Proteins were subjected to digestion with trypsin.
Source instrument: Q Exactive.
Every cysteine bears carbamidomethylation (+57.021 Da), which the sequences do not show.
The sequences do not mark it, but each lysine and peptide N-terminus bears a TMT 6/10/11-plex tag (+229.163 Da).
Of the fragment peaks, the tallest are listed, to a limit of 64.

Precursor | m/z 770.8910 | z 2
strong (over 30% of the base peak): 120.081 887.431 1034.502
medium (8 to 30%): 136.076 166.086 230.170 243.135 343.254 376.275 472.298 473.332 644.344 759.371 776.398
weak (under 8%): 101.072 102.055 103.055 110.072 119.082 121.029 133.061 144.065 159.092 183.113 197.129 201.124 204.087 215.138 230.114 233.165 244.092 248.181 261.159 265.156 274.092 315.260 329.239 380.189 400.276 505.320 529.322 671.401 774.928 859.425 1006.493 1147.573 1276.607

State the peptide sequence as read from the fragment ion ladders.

The uncharged mass of the precursor at m/z 770.8910 (2+) is 1539.767 Da.

b ions: N-terminus first, starting mass one proton (1.007):
b1 343.254: +342.247 = L/I with the terminal +229.16
b2 472.298: +129.044 = E
b3 529.322: +57.024 = G
b4 644.344: +115.022 = D
b5 759.371: +115.027 = D
b6 887.431: +128.060 = Q
b7 1034.502: +147.071 = F
b8 1147.573: +113.071 = L/I
The whole peptide (MH+ - H2O) lies 375.19 above the last b ion, matching a gap, not read here

These steps get as far as LEGDDQFL[gap 375.19], leaving the gaps open. Read L as L or I.

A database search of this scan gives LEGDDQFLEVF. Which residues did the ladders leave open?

EVF accounts for the 375.19 gap (calc. 375.179).
Calculated mass 1539.766 Da; observed 1539.767 Da.

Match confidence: 99%
Peak labels:
y1: 166.09
y2: 265.16
b1: 343.25
b2: 472.30
b3: 529.32
b4: 644.34
b5: 759.37
b6: 887.43
b7: 1034.50
b8: 1147.57
a1: 315.26
internal LE-CO: 215.14
internal FL-CO: 233.17
internal LE: 243.14
internal DQ: 244.09
internal FL: 261.16
immonium Q: 101.07
immonium E: 102.06
immonium F: 120.08
cleaved tag: 230.17